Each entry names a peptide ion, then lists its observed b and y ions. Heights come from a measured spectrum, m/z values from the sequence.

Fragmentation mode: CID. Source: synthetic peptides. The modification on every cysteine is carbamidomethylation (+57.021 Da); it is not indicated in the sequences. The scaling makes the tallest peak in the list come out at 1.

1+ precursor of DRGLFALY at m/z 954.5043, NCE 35
	[295.165] 0.02 "y2"
	[442.241] 0.02 "b4"
	[513.271] 0.01 "y4"
	[589.309] 0.02 "b5"
	[626.355] 0.03 "y5"
	[660.346] 0.11 "b6"
	[773.430] 0.27 "b7"
	[839.477] 1.00 "y7"

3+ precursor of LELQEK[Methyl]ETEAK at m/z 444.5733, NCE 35
	[218.150] 0.06 "y2"
	[243.134] 0.13 "b2"
	[356.218] 0.01 "b3"
	[378.219] 0.02 "b6(2+)"
	[424.722] 0.01 "y7(2+)"
	[488.751] 0.04 "y8(2+)"
	[545.293] 1.00 "y9(2+)"
	[557.785] 0.04 "b9(2+)"
	[577.283] 0.01 "y5"
	[609.814] 0.22 "y10(2+)"

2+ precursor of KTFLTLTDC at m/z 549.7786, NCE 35
	[179.048] 0.29 "y1"
	[230.150] 0.06 "b2"
	[294.075] 0.57 "y2"
	[377.218] 0.16 "b3"
	[395.123] 0.69 "y3"
	[460.758] 0.04 "b8(2+)"
	[490.302] 0.89 "b4"
	[508.207] 1.00 "y4"
	[591.350] 0.99 "b5"
	[609.255] 0.83 "y5"
	[704.434] 0.98 "b6"
	[722.339] 0.17 "y6"
	[805.482] 0.74 "b7"
	[869.407] 0.12 "y7"
	[920.509] 0.68 "b8"

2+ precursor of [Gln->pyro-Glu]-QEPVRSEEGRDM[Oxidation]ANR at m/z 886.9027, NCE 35
	[360.199] 0.02 "y3"
	[507.234] 0.23 "y4"
	[590.754] 0.02 "y10(2+)"
	[593.304] 0.06 "b5"
	[622.261] 0.05 "y5"
	[633.789] 0.06 "b11(2+)"
	[680.336] 0.01 "b6"
	[707.307] 0.02 "b12(2+)"
	[718.339] 0.02 "y12(2+)"
	[766.865] 0.19 "y13(2+)"
	[778.362] 0.03 "y6"
	[799.847] 0.37 "b14(2+)"
	[809.379] 1.00 "b7"
	[831.387] 0.03 "y14(2+)"
	[835.384] 0.14 "y7"
	[938.421] 0.29 "b8"
	[964.427] 0.08 "y8"
	[995.443] 0.04 "b9"
	[1151.544] 0.08 "b10"
	[1180.501] 0.03 "y10"
	[1266.571] 0.28 "b11"
	[1598.686] 0.04 "b14"

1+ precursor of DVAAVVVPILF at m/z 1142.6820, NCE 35
	[357.177] 0.03 "b4"
	[456.245] 0.13 "b5"
	[489.307] 0.23 "y4"
	[555.314] 0.45 "b6"
	[588.376] 0.11 "y5"
	[654.382] 0.93 "b7"
	[687.444] 0.04 "y6"
	[751.435] 0.17 "b8"
	[786.512] 0.02 "y7"
	[857.549] 0.01 "y8"
	[864.519] 0.24 "b9"
	[977.603] 1.00 "b10"

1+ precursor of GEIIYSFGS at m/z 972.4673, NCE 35
	[300.155] 0.02 "b3"
	[413.239] 0.04 "b4"
	[560.235] 0.22 "y5"
	[576.303] 0.22 "b5"
	[663.335] 0.26 "b6"
	[673.319] 0.10 "y6"
	[786.403] 0.05 "y7"
	[810.403] 1.00 "b7"
	[867.425] 0.58 "b8"

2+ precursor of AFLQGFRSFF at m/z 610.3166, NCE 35
	[219.113] 0.27 "b2"
	[313.155] 0.08 "y2"
	[332.197] 0.19 "b3"
	[400.187] 0.08 "y3"
	[410.727] 0.12 "b7(2+)"
	[444.722] 0.23 "y7(2+)"
	[454.243] 0.12 "b8(2+)"
	[460.255] 0.23 "b4"
	[501.264] 0.88 "y8(2+)"
	[517.277] 0.19 "b5"
	[527.777] 1.00 "b9(2+)"
	[556.288] 0.38 "y4"
	[574.798] 0.27 "y9(2+)"
	[664.345] 0.12 "b6"
	[703.356] 0.19 "y5"
	[760.378] 0.92 "y6"
	[820.446] 0.38 "b7"
	[888.436] 0.46 "y7"
	[907.478] 0.23 "b8"
	[1001.520] 0.23 "y8"
	[1054.547] 0.42 "b9"